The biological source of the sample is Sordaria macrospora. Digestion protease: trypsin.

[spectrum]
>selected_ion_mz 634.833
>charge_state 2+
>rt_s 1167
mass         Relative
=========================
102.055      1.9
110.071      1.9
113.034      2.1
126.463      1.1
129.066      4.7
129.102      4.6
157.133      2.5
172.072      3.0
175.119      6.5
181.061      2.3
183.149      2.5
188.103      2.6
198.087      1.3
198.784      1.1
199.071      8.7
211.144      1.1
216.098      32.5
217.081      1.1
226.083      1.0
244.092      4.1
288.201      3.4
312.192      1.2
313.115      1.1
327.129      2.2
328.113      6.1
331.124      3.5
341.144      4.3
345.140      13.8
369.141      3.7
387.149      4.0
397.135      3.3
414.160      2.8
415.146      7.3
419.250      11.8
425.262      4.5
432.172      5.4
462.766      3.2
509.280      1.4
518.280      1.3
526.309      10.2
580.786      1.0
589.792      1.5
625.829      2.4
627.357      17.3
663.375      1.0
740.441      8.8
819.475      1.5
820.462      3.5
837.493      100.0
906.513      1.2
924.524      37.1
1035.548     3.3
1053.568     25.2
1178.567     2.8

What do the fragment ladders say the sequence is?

For precursor m/z 634.833 and charge 2+: neutral mass 1267.651 Da.

Beginning at water plus a proton (19.018), read the y ions from the C-terminus:
y1 175.119: +156.101 = R
y2 288.201: +113.082 = L/I
y3 425.262: +137.061 = H
y4 526.309: +101.047 = T
y5 627.357: +101.048 = T
y6 740.441: +113.084 = L/I
y7 837.493: +97.052 = P
y8 924.524: +87.031 = S
y9 1053.568: +129.044 = E
What remains between the final y ion and the whole peptide (MH+)? 215.09 = a gap that may be N + T, or Q + S (this step gives no order)

b series from the N-terminal end, starting value H+ (1.007):
b2 216.098: +215.091 = a gap that may be N + T, or Q + S (this step gives no order)
b3 345.140: +129.042 = E
b4 432.172: +87.032 = S

The steps fix {215.091}ESPLTTHLR, where a mass stands for residues that they leave open. L is written for L/I.

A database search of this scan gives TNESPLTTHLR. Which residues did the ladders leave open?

215.091: TN, 215.091 by calculation
The peptide's calculated mass is 1267.652 Da.

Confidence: 0.99
Annotated peaks: {"y7": 837.493, "y8": 924.524, "b2": 216.098, "y9": 1053.568, "y5": 627.357, "b3": 345.140, "y7^2+": 419.250, "y4": 526.309, "y6": 740.441, "b2-NH3": 199.071, "b4-NH3": 415.146, "y1": 175.119, "b3-NH3": 328.113, "b4": 432.172, "y3": 425.262, "NE internal": 244.092, "y7-NH3": 820.462, "NES internal": 331.124, "y2": 288.201, "y9-H2O": 1035.548, "y8^2+": 462.766, "b4-H2O": 414.160, "a2": 188.103, "PL-CO internal": 183.149, "precursor-H2O^2+": 625.829, "b3-H2O": 327.129, "Imm-H": 110.071, "Imm-E": 102.055, "y7-H2O": 819.475, "y4-NH3": 509.280, "y9-H2O^2+": 518.280, "b2-H2O": 198.087, "PLT internal": 312.192, "y8-H2O": 906.513, "PL internal": 211.144, "NES-H2O internal": 313.115, "ES internal": 217.081, "NE-H2O internal": 226.083}